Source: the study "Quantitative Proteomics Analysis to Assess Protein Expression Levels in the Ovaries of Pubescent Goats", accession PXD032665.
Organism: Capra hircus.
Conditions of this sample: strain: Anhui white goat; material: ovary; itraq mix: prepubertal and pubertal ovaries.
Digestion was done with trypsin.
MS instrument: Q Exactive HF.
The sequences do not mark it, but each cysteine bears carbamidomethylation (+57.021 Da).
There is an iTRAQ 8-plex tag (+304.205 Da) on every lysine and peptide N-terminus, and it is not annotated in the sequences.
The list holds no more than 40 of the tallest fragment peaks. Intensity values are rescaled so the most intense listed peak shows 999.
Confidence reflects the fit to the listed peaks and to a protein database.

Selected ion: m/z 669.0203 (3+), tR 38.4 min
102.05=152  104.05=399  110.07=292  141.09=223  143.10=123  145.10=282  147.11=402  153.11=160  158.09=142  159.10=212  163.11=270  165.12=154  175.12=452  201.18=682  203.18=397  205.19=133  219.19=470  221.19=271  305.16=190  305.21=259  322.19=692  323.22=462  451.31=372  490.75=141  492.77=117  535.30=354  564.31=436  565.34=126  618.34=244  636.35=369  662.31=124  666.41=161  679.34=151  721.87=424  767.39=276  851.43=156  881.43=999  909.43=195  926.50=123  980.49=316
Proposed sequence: TETMNVVMETNK (prob. 0.99)
Chemical formula: C70[13C]14H145N21[15N]2O28S2
Bonds covered: 8 of 11
Measured neutral mass: 2004.039 Da
Peak annotations:
| m/z | ion |
|---|---|
| 451.31 | y1+ |
| 666.41 | y3+ |
| 926.50 | y5+ |
| 535.30 | b2+ |
| 636.35 | b3+ |
| 767.39 | b4+ |
| 881.43 | b5+ |
| 980.49 | b6+ |
| 618.34 | b3-H2O+ |
| 102.05 | imm(E) |
| 104.05 | imm(M) |
| 305.21 | whole tag |